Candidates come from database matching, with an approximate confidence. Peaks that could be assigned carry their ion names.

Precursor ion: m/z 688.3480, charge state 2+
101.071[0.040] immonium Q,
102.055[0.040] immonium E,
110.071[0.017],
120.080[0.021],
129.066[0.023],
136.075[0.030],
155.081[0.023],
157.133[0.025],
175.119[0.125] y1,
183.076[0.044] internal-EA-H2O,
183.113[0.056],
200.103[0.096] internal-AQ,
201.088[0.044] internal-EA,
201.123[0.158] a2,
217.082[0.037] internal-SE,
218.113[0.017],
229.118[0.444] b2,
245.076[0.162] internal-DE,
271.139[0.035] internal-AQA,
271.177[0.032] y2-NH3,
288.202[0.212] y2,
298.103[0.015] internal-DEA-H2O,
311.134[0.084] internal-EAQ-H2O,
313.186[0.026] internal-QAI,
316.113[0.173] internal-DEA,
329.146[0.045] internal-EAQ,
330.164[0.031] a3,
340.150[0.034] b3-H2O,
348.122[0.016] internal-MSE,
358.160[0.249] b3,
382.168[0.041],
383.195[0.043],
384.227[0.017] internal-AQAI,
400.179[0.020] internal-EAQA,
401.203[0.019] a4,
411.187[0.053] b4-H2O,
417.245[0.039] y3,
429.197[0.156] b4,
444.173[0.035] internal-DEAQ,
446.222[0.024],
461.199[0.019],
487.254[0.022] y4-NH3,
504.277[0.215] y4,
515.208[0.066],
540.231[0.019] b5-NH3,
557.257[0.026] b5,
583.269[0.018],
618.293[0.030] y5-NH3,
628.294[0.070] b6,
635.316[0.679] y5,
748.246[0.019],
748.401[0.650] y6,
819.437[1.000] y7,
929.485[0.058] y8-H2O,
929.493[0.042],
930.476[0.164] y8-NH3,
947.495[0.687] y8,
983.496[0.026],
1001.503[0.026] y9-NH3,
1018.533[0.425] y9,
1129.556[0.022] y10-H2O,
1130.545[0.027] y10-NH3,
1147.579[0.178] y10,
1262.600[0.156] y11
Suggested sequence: LDEAQAIMSELR
Estimated probability: 0.99
Modifications: none
Precursor error: +0.1 ppm
Share of listed intensity explained: 93%
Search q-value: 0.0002
Neutral mass: 1374.681 Da
Order not fixed by the main ion series: none

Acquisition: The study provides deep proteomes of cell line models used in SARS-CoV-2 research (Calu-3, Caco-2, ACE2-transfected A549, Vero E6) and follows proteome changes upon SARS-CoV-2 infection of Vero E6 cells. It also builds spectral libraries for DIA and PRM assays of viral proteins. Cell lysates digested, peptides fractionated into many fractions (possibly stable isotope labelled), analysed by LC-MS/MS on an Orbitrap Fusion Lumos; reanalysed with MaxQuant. Sample details: material: cells. The proteins had been digested by trypsin. Mass spectrometer: Orbitrap Fusion Lumos.